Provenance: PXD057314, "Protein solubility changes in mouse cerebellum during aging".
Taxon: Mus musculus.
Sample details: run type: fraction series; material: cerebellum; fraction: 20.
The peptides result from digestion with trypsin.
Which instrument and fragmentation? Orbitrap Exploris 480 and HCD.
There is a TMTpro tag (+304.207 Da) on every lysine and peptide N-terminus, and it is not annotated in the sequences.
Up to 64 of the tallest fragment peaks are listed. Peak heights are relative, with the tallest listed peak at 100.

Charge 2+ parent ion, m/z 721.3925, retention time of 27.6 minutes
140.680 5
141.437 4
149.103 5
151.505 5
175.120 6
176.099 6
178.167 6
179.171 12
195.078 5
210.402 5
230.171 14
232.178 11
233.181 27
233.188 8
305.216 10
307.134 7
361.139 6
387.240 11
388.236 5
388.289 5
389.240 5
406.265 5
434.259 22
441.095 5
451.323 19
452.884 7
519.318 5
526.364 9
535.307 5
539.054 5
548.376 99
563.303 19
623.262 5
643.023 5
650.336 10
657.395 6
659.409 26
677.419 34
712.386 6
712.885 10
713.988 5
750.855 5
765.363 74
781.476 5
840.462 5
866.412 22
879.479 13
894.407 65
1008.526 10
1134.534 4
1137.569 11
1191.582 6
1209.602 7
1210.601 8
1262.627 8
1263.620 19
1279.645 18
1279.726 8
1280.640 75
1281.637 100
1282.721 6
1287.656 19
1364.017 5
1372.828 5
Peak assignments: 451.323 y1 +K; 548.376 y2 +P; 677.419 y3 +E; 879.479 y5 +SD; 1008.526 y6 +E; 434.259 b1 +E; 563.303 b2 +E; 650.336 b3 +S; 765.363 b4 +D; 894.407 b5 +E; 659.409 y3-H2O; 406.265 a1; 535.307 a2; 866.412 a5; 712.386 precursor-H2O++; 712.885 precursor-NH3++; 305.216 intact tag
Peptide call: EESDEPK (0.99)
Molecular formula: C49[13C]14H102N10[15N]4O23
Bond coverage: 6 of 6
Stretches of unproven order: none